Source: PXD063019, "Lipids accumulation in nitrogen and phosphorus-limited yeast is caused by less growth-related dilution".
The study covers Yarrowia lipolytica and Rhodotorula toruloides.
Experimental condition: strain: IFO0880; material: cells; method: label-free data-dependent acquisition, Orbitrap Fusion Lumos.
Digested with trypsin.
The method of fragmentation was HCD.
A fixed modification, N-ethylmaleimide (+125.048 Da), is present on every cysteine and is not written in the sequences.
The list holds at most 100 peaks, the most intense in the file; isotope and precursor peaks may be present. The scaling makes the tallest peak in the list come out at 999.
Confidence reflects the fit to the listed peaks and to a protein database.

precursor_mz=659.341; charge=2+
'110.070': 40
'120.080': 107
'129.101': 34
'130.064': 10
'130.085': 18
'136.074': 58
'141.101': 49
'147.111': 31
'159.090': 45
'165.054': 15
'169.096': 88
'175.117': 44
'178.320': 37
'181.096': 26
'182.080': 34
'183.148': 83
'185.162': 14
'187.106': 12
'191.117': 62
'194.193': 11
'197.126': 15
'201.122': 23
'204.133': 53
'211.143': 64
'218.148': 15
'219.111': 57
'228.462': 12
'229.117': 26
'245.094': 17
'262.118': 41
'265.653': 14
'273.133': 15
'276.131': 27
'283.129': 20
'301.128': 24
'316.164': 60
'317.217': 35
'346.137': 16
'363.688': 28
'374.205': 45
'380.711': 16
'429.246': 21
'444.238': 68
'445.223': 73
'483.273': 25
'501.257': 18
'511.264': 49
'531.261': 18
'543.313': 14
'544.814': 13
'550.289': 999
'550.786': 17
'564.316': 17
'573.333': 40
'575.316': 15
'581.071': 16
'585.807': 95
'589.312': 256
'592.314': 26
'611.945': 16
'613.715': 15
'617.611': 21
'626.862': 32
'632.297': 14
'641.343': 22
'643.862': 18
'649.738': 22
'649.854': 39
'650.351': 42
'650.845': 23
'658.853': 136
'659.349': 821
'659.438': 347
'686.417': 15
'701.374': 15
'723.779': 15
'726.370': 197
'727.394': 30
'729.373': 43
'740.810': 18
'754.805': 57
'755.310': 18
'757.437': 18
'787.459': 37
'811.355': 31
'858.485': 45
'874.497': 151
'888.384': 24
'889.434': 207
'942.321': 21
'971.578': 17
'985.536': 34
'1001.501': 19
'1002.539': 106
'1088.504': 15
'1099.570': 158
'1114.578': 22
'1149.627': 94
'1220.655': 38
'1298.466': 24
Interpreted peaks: Imm-H 110.07 | Imm-F 120.08 | Imm-Y 136.07 | int. AP-CO 141.10 | int. AP 169.10 | y1 175.12 | int. PI-CO 183.15 | a2 191.12 | int. PI 211.14 | b2 219.11 | int. YH-CO 273.13 | int. YH 301.13 | b3 316.16 | y6^2+ 363.69 | int. PIY 374.21 | b4 429.25 | y7^2+ 445.22 | int. PIYH 511.26 | y9^2+ 550.29 | y9^2+ isotope 550.79 | a5 564.32 | y10^2+ 585.81 | y5 589.31 | b5 592.31 | a6 701.37 | y6 726.37 | b6 729.37 | y7 889.43 | y9 1099.57
Possible sequences:
* FAPIYHPSMVR (high)
Formula: C62H92N16O14S; Calculated monoisotopic mass: 1316.6700 Da; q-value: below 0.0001; Precursor neutral mass: 1316.667 Da; Order not fixed by the main ion series: P7-V10